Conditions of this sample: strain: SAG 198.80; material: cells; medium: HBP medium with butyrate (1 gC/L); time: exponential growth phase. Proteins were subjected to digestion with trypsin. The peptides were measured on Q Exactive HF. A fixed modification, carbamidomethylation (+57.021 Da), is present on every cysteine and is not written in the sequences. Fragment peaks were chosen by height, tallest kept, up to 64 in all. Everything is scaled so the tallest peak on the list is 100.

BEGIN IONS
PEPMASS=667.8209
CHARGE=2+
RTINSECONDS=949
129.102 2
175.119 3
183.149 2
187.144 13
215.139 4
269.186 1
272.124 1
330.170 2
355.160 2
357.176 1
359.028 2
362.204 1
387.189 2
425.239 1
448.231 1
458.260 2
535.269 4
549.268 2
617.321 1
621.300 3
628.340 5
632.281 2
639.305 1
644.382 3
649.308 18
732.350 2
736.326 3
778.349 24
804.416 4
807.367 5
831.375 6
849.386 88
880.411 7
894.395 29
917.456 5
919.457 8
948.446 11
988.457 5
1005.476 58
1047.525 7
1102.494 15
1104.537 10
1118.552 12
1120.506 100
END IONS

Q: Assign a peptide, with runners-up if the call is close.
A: TLDGVAENSCLR (confidence 99%)

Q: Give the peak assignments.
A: y(1) +R = 175.119; y(3) +CL = 448.231; y(4) +S = 535.269; y(5) +N = 649.308; y(6) +E = 778.349; y(7) +A = 849.386; y(8) +V = 948.446; y(9) +G = 1005.476; y(10) +D = 1120.506; b(2) +TL = 215.139; b(3) +D = 330.170; b(4) +G = 387.189; y(5)-NH3 = 632.281; y(7)-H2O = 831.375; y(9)-NH3 = 988.457; y(10)-H2O = 1102.494; a(2) = 187.144; internal-DGV = 272.124; internal-GVAE = 357.176
Looks chimeric with: MTPISADQMAGSK/2 at m/z 668.82, with y(4) = 362.204; y(6) = 621.300; y(7) = 736.326; y(8) = 807.367; y(9) = 894.395; y(11) = 1104.537